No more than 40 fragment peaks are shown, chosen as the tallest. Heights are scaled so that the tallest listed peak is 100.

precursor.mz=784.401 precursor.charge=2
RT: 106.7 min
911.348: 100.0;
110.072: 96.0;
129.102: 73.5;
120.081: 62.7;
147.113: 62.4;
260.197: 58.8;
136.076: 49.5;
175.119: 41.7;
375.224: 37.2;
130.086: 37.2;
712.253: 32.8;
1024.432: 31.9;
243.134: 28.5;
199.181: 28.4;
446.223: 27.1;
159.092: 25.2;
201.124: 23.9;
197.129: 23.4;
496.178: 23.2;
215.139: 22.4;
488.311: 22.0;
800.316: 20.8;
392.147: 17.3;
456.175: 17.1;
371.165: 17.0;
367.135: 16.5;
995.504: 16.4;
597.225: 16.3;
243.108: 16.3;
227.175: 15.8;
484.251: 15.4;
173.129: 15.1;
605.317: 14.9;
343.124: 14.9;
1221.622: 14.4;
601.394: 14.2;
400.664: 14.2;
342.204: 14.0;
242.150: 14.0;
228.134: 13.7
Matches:
* DSTGLVNYLTEDLK, fairly confident, 90%
Elemental formula: C68H110N16O26; Theoretical neutral mass: 1566.7777 Da; Explained intensity: 30%; Cleavages seen: 5 of 13; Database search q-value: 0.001; Source protein: Ankyrin 2 (ANK2, A0ABI7Y0V4); Position in protein: 1658-1671; Taxon: Felis catus
What each peak is:
y1: 147.113
y2: 260.197
y3: 375.224
y5: 605.317
y8: 995.504
y1-H2O: 129.102
y1-NH3: 130.086
b4-H2O: 343.124
imm(Y): 136.076

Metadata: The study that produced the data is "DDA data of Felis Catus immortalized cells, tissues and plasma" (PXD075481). Source organism: Felis catus. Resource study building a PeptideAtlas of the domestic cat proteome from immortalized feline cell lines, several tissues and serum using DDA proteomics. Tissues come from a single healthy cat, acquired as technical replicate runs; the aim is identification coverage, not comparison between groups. Sample conditions: material: brain tissue; health: healthy. Digestion enzyme: trypsin. Fragmentation: HCD; instrument: Q Exactive HF.